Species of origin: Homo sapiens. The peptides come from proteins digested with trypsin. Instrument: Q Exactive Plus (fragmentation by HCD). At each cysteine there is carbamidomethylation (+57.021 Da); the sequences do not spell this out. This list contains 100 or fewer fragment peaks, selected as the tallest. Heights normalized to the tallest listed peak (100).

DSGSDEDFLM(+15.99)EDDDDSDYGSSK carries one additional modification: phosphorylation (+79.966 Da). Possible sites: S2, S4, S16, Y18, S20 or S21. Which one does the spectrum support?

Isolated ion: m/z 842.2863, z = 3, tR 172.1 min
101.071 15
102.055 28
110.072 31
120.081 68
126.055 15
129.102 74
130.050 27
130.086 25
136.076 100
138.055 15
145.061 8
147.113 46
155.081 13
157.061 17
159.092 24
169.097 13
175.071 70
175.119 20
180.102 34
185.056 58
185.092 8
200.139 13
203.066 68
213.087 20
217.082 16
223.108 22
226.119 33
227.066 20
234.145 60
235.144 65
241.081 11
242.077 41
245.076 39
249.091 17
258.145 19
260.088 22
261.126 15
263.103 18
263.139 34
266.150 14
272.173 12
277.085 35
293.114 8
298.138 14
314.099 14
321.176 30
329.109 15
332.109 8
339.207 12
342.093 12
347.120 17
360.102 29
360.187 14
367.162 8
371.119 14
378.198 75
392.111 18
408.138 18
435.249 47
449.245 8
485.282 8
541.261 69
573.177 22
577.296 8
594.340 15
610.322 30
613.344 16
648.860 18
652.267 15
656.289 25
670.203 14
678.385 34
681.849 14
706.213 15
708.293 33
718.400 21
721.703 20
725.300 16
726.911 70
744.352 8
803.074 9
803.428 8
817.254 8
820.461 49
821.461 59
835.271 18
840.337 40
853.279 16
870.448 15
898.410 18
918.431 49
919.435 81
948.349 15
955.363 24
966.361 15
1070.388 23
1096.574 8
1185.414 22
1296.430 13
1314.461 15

Result: site S16, DSGSDEDFLM(+15.99)EDDDDS(+79.97)DYGSSK. Ion(s) y5 at 541.261 and y6 at 656.289: match for S16, no match for Y18. The signal assigned to y3 at 321.176, y4 at 378.198 and y5 at 541.261 is compatible with S16 and not with S20. S16 accounts for y2 at 234.145, y4 at 378.198 and y5 at 541.261, which S21 cannot do.

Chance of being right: 99%
Identified fragments: y1 +K = 147.113; y2 +S = 234.145; y3 +S = 321.176; y4 +G = 378.198; y5 +Y = 541.261; y6 +D = 656.289; b2 +DS = 203.066; b3 +G = 260.088; b4 +S = 347.120; b7 +DED = 706.213; b8 +F = 853.279; b9 +L = 966.361; y1-H2O = 129.102; y1-NH3 = 130.086; y4-H2O = 360.187; y7-H3PO4 = 725.300; y8-H3PO4 = 840.337; y9-H3PO4 = 955.363; y10-H3PO4 = 1070.388; y11-H3PO4 = 1185.414; y12-H3PO4 = 1314.461; b2-H2O = 185.056; b3-H2O = 242.077; b4-H2O = 329.109; b6-H2O = 573.177; b8-H2O = 835.271; b9-H2O = 948.349; a2 = 175.071; internal SDE-H2O = 314.099; internal SDE = 332.109; internal DED-H2O = 342.093; internal DED = 360.102; internal M(+15.99)ED = 392.111; imm. E = 102.055; imm. F = 120.081; imm. Y = 136.076